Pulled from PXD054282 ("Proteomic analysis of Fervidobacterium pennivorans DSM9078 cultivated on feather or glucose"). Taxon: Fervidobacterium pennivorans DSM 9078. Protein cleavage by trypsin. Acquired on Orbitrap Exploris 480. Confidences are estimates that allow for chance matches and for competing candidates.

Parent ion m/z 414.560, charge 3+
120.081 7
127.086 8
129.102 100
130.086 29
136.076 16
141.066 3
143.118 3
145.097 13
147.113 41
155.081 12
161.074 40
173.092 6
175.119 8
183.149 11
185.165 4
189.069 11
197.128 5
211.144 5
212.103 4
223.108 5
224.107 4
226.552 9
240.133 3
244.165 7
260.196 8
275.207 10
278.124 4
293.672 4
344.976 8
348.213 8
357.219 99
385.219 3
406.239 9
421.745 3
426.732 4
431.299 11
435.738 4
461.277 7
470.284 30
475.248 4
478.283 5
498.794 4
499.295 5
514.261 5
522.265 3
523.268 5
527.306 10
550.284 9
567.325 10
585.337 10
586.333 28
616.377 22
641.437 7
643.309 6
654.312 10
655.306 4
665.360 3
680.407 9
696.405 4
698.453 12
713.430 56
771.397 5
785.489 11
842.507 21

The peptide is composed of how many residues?
14 amino acid residues.

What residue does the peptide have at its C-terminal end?
Lysine (K)

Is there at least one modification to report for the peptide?
No, none to report.

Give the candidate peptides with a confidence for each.
GMGGPGSGPIGVKK [0.99]

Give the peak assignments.
- y1-H2O, 129.10
- y1-NH3, 130.09
- y1, 147.11
- a2, 161.07
- b2, 189.07
- int GGP, 212.10
- y2, 275.21
- y4, 431.30
- y10-H2O++, 461.28
- y10++, 470.28
- y11++, 498.79
- y11++ 13C, 499.30
- y12++, 527.31
- y6, 641.44
- y7, 698.45
- y8, 785.49
- y9, 842.51

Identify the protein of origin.
Probable glycine dehydrogenase (decarboxylating) subunit 2 (gcvPB, H9UCE6), residues 271 to 284.

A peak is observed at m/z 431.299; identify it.
Peak m/z 431.299 -> y4: the last 4 residues (GVKK), charge 1+.